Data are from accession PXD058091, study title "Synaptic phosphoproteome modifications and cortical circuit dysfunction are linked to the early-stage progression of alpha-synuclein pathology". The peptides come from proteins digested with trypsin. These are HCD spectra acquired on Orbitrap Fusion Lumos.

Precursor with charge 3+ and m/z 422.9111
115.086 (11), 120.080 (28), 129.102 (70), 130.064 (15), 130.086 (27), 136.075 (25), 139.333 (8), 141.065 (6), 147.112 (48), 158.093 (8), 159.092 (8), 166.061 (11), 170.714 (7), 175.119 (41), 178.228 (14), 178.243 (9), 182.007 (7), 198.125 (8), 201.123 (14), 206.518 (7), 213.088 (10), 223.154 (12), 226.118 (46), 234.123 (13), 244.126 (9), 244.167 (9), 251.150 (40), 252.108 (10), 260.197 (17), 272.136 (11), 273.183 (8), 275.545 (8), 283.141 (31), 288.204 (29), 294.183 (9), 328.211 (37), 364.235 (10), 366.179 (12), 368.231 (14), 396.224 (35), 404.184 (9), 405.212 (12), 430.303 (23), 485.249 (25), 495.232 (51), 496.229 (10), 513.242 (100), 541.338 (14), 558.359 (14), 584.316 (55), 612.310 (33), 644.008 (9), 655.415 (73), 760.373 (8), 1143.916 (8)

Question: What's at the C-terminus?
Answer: K, that is, lysine.

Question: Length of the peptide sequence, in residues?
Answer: The peptide is 12 residues long.

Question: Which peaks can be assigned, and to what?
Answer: 147.112 (y1), 260.197 (y2), 430.303 (y4), 558.359 (y5), 655.415 (y6), 328.211 (y6 2+), 272.136 (b2), 513.242 (b5), 612.310 (b6), 129.102 (y1-H2O), 130.086 (y1-NH3), 541.338 (y5-NH3), 495.232 (b5-H2O), 485.249 (a5), 584.316 (a6), 283.141 (internal-PQG), 396.224 (internal-PQGL)

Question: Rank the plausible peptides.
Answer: DRGPSVPQGLLK
Confidence: 99%
Also possible: none

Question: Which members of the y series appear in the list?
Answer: y1, y2, y4, y5 and y6.

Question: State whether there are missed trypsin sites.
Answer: The chain stayed uncut after R2, which makes 1.